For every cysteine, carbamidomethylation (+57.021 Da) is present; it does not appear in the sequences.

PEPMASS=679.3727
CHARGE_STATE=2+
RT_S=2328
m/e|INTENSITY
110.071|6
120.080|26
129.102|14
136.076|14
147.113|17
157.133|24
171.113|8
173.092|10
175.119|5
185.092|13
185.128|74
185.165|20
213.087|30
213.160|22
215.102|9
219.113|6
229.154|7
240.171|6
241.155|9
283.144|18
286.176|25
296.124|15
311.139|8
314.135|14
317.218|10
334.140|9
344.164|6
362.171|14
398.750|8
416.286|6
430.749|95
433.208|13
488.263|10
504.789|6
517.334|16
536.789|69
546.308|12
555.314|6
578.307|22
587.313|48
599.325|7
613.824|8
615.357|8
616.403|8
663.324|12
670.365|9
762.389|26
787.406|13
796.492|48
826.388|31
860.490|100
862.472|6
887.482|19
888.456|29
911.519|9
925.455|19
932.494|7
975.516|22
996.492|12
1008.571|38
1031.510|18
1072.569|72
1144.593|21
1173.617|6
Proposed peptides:
1. LATPDPM(ox)VTVGLK 0.99
Modified residues: oxidation on M7; Elemental formula: C60H104N14O19S; Calculated monoisotopic mass: 1356.7323 Da; Explained intensity: 67%; Taxon: Prevotella intermedia; Measured neutral mass: 1356.731 Da
Explained peaks: 129.102 (y1-H2O), 147.113 (y1), 157.133 (a2), 171.113 (internal-GL), 173.092 (internal-AT), 185.092 (internal-PD-CO), 185.128 (b2), 213.087 (internal-PD), 286.176 (b3), 296.124 (internal-TPD-H2O), 314.135 (internal-TPD), 317.218 (y3), 344.164 (internal-PM(ox)V), 398.750 (y8-CH4SO(2+)), 416.286 (y4), 430.749 (y8(2+)), 488.263 (y9(2+)), 504.789 (y10-CH4SO(2+)), 517.334 (y5), 536.789 (y10(2+)), 555.314 (y11-CH4SO(2+)), 578.307 (y11-H2O(2+)), 587.313 (y11(2+)), 613.824 (y12-H2O(2+)), 616.403 (y6), 670.365 (p-H2O(2+)), 796.492 (y8-CH4SO), 860.490 (y8), 911.519 (y9-CH4SO), 975.516 (y9), 1008.571 (y10-CH4SO), 1072.569 (y10), 1173.617 (y11)
Further peaks fit a co-eluting peptide: VDFAVYNM(ox)GGIR [z=2] - 175.119 (y1), 215.102 (b2), 362.171 (b3), 433.208 (b4), 663.324 (y6), 826.388 (y7), 925.455 (y8), 996.492 (y9)

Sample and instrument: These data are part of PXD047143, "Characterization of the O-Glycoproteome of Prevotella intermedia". Sample organism: Prevotella intermedia ATCC 25611 = DSM 20706. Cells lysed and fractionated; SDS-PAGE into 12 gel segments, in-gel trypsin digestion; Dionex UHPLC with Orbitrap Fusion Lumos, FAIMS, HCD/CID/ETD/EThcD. Sample conditions: strain: ATCC 25611. Digestion protease: trypsin. Run on Orbitrap Fusion Lumos.